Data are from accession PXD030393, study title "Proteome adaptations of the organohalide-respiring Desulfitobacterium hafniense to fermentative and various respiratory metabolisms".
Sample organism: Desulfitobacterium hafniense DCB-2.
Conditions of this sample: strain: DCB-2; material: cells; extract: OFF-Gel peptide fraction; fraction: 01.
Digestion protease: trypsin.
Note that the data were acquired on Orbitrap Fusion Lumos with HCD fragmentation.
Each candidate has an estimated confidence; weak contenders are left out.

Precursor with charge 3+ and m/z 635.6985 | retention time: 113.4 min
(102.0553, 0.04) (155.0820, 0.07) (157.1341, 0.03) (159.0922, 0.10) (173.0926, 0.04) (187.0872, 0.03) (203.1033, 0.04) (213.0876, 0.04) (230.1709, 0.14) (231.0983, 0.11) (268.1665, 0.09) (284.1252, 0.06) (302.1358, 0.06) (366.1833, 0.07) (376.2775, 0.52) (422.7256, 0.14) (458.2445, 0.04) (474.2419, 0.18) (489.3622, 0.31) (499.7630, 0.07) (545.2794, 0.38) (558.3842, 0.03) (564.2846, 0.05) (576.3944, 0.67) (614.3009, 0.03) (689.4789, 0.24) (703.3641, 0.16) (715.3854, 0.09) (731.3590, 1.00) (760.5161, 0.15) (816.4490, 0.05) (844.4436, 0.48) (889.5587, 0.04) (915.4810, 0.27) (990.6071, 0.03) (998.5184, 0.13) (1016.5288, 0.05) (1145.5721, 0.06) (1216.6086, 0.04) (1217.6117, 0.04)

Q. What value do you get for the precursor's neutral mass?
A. By the relation M = (m/z − 1.00728) × 3, M is 1904.074 Da.

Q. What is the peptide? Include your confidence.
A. [+229.1629]-EDAWLATEALSLK[+229.1629], confident

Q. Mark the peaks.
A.
mz,ion
731.3590,b(4)
576.3944,y(3)
376.2775,y(1)
844.4436,b(5)
545.2794,b(3)
489.3622,y(2)
915.4810,b(6)
689.4789,y(4)
474.2419,b(2)
703.3641,a(4)
760.5161,y(5)
230.1709,cleaved tag
998.5184,b(7)-H2O
231.0983,int TE
159.0922,imm W
155.0820,int AT-H2O
302.1358,int ATE
1145.5721,b(8)
284.1252,int ATE-H2O
816.4490,a(5)
1016.5288,b(7)
213.0876,int TE-H2O
102.0553,imm E
203.1033,int TE-CO
1217.6117,b(9) M+1
889.5587,y(6)
1216.6086,b(9)
173.0926,int AT
558.3842,y(3)-H2O
990.6071,y(7)

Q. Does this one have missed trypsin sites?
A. No, none.

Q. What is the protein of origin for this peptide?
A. NH(3)-dependent NAD(+) synthetase (nadE, B8FWX5), residues 70 to 82.

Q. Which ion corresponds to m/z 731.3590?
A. Assignment for m/z 731.3590: b(4), i.e. the first 4 residues (EDAW), charge 1+.

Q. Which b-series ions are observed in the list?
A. b2, b3, b4, b5, b6, b7, b8 and b9.